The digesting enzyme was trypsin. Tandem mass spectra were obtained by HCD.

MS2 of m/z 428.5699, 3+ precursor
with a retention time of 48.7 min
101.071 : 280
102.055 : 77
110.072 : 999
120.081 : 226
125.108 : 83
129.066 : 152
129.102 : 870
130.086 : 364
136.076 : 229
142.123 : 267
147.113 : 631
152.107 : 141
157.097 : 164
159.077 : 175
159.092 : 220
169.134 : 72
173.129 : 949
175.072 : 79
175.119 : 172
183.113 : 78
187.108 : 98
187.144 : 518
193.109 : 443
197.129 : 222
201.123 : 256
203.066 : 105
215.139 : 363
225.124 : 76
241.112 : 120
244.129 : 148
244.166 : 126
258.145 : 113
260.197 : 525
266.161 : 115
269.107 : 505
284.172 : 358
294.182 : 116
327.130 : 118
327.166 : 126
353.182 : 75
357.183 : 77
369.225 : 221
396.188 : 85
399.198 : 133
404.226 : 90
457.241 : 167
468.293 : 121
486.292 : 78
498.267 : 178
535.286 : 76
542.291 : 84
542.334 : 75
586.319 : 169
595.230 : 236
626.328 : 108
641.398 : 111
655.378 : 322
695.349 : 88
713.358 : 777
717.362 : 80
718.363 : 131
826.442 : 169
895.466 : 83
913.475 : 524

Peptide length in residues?
12 residues in total.

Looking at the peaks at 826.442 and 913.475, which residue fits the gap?
Subtraction gives 87.033, which matches the residue mass of serine (S) (87.032).

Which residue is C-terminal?
K = lysine.

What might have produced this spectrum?
- LTGVSISQVN[Deamidated]HK - 0.99

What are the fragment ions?
101.071: imm(Q), 110.072: imm(H), 129.102: y1-H2O, 130.086: y1-NH3, 147.113: y1, 187.144: a2, 197.129: b2-H2O, 215.139: b2, 244.129: int(GVS), 244.166: a3, 258.145: int(TGV), 266.161: y2-H2O, 284.172: y2, 357.183: y6²⁺, 399.198: y3, 457.241: y8²⁺, 498.267: y4, 535.286: y10²⁺, 626.328: y5, 695.349: y6-H2O, 713.358: y6, 826.442: y7, 895.466: y8-H2O, 913.475: y8